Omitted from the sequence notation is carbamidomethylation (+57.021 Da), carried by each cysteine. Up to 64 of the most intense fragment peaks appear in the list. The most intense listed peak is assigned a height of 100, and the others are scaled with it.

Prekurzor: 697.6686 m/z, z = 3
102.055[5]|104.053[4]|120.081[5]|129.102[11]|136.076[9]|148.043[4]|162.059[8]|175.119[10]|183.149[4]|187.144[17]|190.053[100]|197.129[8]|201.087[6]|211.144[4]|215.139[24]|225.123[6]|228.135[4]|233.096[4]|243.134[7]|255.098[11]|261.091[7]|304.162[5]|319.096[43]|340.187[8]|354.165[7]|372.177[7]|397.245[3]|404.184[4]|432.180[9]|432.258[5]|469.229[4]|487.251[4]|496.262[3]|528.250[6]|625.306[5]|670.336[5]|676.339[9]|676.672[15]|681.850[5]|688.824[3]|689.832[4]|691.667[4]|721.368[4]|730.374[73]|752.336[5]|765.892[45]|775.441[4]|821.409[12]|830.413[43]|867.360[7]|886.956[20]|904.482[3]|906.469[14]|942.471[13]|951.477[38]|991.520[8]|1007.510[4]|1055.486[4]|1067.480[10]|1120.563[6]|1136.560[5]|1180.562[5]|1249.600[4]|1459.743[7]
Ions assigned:
y1	175.12
y2	304.16
y3	432.26
y6	775.44
y7	904.48
y8	991.52
y8 2+	496.26
y9	1120.56
y10	1249.60
y10 2+	625.31
y11 2+	681.85
y12	1459.74
y12 2+	730.37
y13 2+	765.89
y14 2+	830.41
y15 2+	886.96
y16 2+	951.48
b1	190.05
b2	319.10
b3	432.18
y12-H2O 2+	721.37
y14-H2O 2+	821.41
y16-H2O 2+	942.47
b2-CH4SO	255.10
a1	162.06
a3	404.18
parent-CH4SO 3+	676.34
parent-H2O 3+	691.67
int. PL-CO	183.15
int. EA	201.09
int. PL	211.14
int. EL-CO	215.14
int. EL-H2O	225.12
int. EL	243.13
int. PLE	340.19
int. ELE-H2O	354.17
int. ELE	372.18
int. PLEE	469.23
E immonium	102.06
M immonium	104.05
parent-CH4SO 3+ iso1	676.67
Candidates, best first: {"(+42.01)-M(+15.99)ELEAPLEESESQKKER": "secure, 99%"}
Calculated mass: 2089.9838 Da
Matched intensity: 80%
Bonds covered: 14 of 16
Protein's organism: Homo sapiens
Observed mass: 2089.984 Da

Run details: In terms of species, the sample is from Homo sapiens. Recorded for this sample: strain: K562; material: nuclear fraction; extract: total protein; method: nanoLC-MS/MS Q Exactive Plus, data-dependent. Fragmented using HCD.